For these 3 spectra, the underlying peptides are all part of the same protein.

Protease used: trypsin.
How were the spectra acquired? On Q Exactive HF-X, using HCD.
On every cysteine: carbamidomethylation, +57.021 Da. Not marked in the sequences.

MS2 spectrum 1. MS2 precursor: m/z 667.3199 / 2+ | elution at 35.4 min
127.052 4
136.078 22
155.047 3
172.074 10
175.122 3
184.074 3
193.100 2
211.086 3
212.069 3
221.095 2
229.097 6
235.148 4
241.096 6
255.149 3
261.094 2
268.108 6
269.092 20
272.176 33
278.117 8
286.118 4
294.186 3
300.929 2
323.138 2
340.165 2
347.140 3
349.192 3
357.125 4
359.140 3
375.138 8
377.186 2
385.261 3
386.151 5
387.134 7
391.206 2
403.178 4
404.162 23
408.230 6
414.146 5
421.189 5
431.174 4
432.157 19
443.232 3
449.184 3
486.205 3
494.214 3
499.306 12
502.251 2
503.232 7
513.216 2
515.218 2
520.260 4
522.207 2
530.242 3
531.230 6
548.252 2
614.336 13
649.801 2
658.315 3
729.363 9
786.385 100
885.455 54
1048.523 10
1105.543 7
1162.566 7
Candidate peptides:
1) GNGGYVGDDNIPR [very strong]
Marked peaks:
- imm. Y, 136.078
- b(2)-NH3, 155.047
- b(2), 172.074
- y(1), 175.122
- internal-GY-CO, 193.100
- b(3)-H2O, 211.086
- b(3)-NH3, 212.069
- internal-GY, 221.095
- b(3), 229.097
- y(2)-NH3, 255.149
- b(4)-H2O, 268.108
- b(4)-NH3, 269.092
- y(2), 272.176
- internal-GGY, 278.117
- b(4), 286.118
- internal-GGYV, 377.186
- y(3), 385.261
- a(5), 421.189
- b(5)-H2O, 431.174
- b(5)-NH3, 432.157
- y(8)^2, 443.232
- b(5), 449.184
- y(4), 499.306
- a(6), 520.260
- b(6)-H2O, 530.242
- b(6)-NH3, 531.230
- b(6), 548.252
- y(5), 614.336
- parent-H2O^2, 658.315
- y(6), 729.363
- y(7), 786.385
- y(8), 885.455
- y(9), 1048.523
- y(10), 1105.543
- y(11), 1162.566

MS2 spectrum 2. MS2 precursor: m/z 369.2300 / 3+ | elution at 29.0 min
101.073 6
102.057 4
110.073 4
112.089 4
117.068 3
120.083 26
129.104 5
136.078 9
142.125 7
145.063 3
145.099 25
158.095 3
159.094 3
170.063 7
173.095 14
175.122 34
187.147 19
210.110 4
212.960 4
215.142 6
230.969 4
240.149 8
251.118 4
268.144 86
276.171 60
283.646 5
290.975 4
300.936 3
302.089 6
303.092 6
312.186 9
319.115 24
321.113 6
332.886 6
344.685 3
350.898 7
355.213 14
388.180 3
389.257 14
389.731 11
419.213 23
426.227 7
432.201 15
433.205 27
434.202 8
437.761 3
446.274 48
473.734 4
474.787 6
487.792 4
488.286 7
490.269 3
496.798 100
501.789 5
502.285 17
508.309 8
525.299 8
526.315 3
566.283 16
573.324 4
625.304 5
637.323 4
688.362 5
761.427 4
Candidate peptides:
1) ITINRPHVR [very strong]
Marked peaks:
- imm. H, 110.073
- imm. R-NH3, 112.089
- y(1)-NH3, 158.095
- y(1), 175.122
- a(2), 187.147
- b(2), 215.142
- y(6)^2, 389.731
- y(7)-NH3^2, 437.761
- y(7)^2, 446.274
- y(8)-H2O^2, 487.792
- y(8)-NH3^2, 488.286
- y(8)^2, 496.798
- y(4), 508.309
- y(6)-NH3, 761.427

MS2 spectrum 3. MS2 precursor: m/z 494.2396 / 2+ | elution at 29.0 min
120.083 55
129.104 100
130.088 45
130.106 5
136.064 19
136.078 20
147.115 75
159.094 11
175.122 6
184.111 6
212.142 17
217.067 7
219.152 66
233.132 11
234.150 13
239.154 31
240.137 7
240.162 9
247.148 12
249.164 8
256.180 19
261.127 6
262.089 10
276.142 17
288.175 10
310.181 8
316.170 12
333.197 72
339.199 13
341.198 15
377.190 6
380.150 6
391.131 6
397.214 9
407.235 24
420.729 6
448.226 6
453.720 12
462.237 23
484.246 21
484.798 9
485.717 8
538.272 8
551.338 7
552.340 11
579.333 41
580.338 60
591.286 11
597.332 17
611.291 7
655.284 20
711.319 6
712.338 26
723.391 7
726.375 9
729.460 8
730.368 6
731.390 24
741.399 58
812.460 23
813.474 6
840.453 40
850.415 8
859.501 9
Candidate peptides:
1) M(+15.99)KTYDWK [very strong]
Marked peaks:
- y(1)-H2O, 129.104
- y(1)-NH3, 130.088
- y(1)-H2O M+1, 130.106
- imm. Y, 136.078
- y(1), 147.115
- imm. W, 159.094
- b(2)-CH4SO, 212.142
- b(2), 276.142
- y(2)-NH3, 316.170
- y(2), 333.197
- b(3), 377.190
- internal-TYD, 380.150
- y(3), 448.226
- b(5)-CH4SO, 591.286
- y(4), 611.291
- b(5), 655.284
- y(5), 712.338
Probable co-eluting peptide: M(+15.99)NELSYSK (2+), giving y(2) 234.150, b(2) 262.089, b(3) 391.131, y(3) 397.214, y(4) 484.246, y(5) 597.332, y(6) 726.375

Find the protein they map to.
1,4-dihydroxy-2-naphthoyl-CoA synthase (menB, A0A1D2LP08, Brochothrix thermosphacta).

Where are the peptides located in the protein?
MKTYDWK (1-7), ITINRPHVR (26-34), GNGGYVGDDNIPR (81-93).

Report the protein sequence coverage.
covered=29; length=273 residues; coverage=11%